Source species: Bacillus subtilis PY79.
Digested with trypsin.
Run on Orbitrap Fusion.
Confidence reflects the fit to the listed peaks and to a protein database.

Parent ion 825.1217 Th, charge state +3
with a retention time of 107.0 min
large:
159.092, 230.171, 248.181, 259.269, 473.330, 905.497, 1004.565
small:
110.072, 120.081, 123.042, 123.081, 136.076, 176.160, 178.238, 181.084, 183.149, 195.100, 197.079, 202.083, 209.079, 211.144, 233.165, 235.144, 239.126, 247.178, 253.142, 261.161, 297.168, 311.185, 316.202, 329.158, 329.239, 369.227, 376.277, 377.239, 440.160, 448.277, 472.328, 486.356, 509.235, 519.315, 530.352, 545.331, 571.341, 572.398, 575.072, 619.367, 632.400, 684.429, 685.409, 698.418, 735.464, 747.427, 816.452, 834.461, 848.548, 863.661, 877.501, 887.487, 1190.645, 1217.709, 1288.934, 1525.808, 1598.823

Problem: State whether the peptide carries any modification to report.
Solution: Yes, it has a TMT 6/10/11-plex tag on the N-terminus, deamidation on N5 and a TMT 6/10/11-plex tag on K19.

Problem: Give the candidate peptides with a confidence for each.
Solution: [TMT6plex]-FAALN[Deamidated]SAVWSGGSFIYVPK[TMT6plex] (confident)

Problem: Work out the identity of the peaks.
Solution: 120.081 is imm F | 136.076 is imm Y | 159.092 is imm W | 202.083 is internal-SGG | 230.171 is cleaved tag | 233.165 is internal-FI-CO | 261.161 is internal-FI | 376.277 is y1 | 377.239 is b1 | 448.277 is b2 | 473.330 is y2 | 519.315 is b3 | 572.398 is y3 | 632.400 is b4 | 735.464 is y4 | 747.427 is b5 | 816.452 is b6-H2O | 834.461 is b6 | 848.548 is y5 | 877.501 is a7 | 887.487 is b7-H2O | 905.497 is b7 | 1004.565 is b8 | 1190.645 is b9

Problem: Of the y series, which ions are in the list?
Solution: y1, y2, y3, y4 and y5.

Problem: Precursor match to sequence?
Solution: theoretical_mz=825.1226; error=-1.1 ppm.

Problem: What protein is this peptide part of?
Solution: Iron-sulfur cluster assembly protein SufB (sufB, O32162), residues 172 to 190.